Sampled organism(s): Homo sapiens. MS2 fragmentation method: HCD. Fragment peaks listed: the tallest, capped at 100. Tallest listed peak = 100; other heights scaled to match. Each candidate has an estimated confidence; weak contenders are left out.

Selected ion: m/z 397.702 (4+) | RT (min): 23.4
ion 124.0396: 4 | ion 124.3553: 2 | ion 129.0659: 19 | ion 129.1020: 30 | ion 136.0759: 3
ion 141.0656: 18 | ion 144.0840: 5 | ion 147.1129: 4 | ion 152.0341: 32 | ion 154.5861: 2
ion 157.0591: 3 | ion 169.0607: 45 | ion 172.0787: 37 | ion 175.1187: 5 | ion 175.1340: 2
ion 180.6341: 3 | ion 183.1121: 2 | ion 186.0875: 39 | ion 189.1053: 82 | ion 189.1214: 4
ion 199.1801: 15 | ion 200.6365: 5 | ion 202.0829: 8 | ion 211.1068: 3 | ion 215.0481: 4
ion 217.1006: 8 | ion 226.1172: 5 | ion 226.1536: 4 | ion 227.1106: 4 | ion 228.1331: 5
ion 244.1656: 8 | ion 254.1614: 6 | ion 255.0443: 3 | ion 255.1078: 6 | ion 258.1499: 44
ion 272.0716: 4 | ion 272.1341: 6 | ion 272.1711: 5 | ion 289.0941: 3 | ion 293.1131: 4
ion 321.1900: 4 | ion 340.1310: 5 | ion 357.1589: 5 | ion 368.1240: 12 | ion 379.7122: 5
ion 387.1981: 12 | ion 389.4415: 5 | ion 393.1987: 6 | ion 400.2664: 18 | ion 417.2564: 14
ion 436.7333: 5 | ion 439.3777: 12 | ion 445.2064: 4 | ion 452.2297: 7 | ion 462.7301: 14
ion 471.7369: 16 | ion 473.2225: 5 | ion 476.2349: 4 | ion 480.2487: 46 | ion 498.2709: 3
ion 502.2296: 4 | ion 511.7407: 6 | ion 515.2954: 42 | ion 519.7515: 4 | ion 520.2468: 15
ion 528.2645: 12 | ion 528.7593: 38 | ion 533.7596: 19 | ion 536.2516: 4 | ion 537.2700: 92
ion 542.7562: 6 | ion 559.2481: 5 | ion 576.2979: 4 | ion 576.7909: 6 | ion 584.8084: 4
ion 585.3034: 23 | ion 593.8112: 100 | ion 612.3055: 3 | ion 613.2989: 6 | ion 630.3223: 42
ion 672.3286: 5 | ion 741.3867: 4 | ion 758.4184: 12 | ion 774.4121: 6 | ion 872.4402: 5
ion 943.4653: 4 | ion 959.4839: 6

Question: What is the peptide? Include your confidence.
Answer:
1. QC[Carbamidomethyl]IINSNKDDRPK: 99%

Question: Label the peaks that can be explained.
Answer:
| m/z | ion |
|---|---|
| 593.8112 | y10++ |
| 537.2700 | y9++ |
| 480.2487 | y8++ |
| 258.1499 | y4++ |
| 515.2954 | y4+ |
| 630.3223 | y5+ |
| 528.7593 | y9-NH3++ |
| 129.1020 | y1-H2O+ |
| 585.3034 | y10-NH3++ |
| 400.2664 | y3+ |
| 471.7369 | y8-NH3++ |
| 528.2645 | y9-H2O++ |
| 758.4184 | y6+ |
| 202.0829 | NS internal |
| 244.1656 | y2+ |
| 254.1614 | RP internal |
| 959.4839 | y8+ |
| 393.1987 | precursor-H2O++++ |
| 613.2989 | y5-NH3+ |
| 272.1341 | DR internal |
| 436.7333 | y7++ |
| 228.1331 | IN internal |
| 379.7122 | y6++ |
| 200.6365 | y3++ |
| 445.2064 | SNKD internal |
| 272.0716 | b2-NH3+ |
| 147.1129 | y1+ |
| 741.3867 | y6-NH3+ |
| 226.1536 | y2-H2O+ |
| 584.8084 | y10-H2O++ |
| 612.3055 | y5-H2O+ |
| 289.0941 | b2+ |
| 498.2709 | y4-NH3+ |

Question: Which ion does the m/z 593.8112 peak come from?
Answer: The annotation at m/z 593.8112 is y10++, which stands for the last 10 residues (INSNKDDRPK), charge 2+.